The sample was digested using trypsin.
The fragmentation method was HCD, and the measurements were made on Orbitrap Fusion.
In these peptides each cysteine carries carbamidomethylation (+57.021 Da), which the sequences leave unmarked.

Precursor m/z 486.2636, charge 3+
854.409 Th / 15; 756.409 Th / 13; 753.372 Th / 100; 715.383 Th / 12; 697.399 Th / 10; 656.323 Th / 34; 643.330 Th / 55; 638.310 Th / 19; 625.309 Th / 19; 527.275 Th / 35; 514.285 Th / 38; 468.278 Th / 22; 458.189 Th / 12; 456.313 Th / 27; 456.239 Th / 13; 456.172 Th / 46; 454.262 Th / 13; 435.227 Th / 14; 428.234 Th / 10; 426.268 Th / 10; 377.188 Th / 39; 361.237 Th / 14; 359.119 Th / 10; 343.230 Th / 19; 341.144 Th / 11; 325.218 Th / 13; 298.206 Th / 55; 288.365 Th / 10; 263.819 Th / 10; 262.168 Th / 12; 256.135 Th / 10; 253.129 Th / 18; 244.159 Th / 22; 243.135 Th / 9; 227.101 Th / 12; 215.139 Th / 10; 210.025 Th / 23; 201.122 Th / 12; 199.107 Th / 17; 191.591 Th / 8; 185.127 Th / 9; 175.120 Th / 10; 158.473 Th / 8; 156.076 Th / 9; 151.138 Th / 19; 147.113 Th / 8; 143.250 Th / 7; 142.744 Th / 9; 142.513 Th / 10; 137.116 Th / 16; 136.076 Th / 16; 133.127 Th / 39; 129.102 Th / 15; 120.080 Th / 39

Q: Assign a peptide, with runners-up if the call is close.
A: EK[Label:2H(4)]VIETPENDFK[Label:2H(4)] (99%)

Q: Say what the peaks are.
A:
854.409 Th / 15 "y7"; 756.409 Th / 13 "unassigned"; 753.372 Th / 100 "y6"; 715.383 Th / 12 "unassigned"; 697.399 Th / 10 "unassigned"; 656.323 Th / 34 "y5"; 643.330 Th / 55 "unassigned"; 638.310 Th / 19 "y5-H2O"; 625.309 Th / 19 "unassigned"; 527.275 Th / 35 "y4"; 514.285 Th / 38 "unassigned"; 468.278 Th / 22 "unassigned"; 458.189 Th / 12 "unassigned"; 456.313 Th / 27 "b4-H2O"; 456.239 Th / 13 "unassigned"; 456.172 Th / 46 "int(PEND)"; 454.262 Th / 13 "unassigned"; 435.227 Th / 14 "unassigned"; 428.234 Th / 10 "unassigned"; 426.268 Th / 10 "unassigned"; 377.188 Th / 39 "y6^2"; 361.237 Th / 14 "b3"; 359.119 Th / 10 "int(END)"; 343.230 Th / 19 "b3-H2O"; 341.144 Th / 11 "int(PEN)"; 325.218 Th / 13 "unassigned"; 298.206 Th / 55 "y2"; 288.365 Th / 10 "unassigned"; 263.819 Th / 10 "unassigned"; 262.168 Th / 12 "b2"; 256.135 Th / 10 "unassigned"; 253.129 Th / 18 "unassigned"; 244.159 Th / 22 "b2-H2O"; 243.135 Th / 9 "int(IE)"; 227.101 Th / 12 "int(PE)"; 215.139 Th / 10 "int(IE-CO)"; 210.025 Th / 23 "unassigned"; 201.122 Th / 12 "unassigned"; 199.107 Th / 17 "int(TP)"; 191.591 Th / 8 "unassigned"; 185.127 Th / 9 "unassigned"; 175.120 Th / 10 "unassigned"; 158.473 Th / 8 "unassigned"; 156.076 Th / 9 "unassigned"; 151.138 Th / 19 "y1"; 147.113 Th / 8 "unassigned"; 143.250 Th / 7 "unassigned"; 142.744 Th / 9 "unassigned"; 142.513 Th / 10 "unassigned"; 137.116 Th / 16 "unassigned"; 136.076 Th / 16 "unassigned"; 133.127 Th / 39 "y1-H2O"; 129.102 Th / 15 "unassigned"; 120.080 Th / 39 "imm F"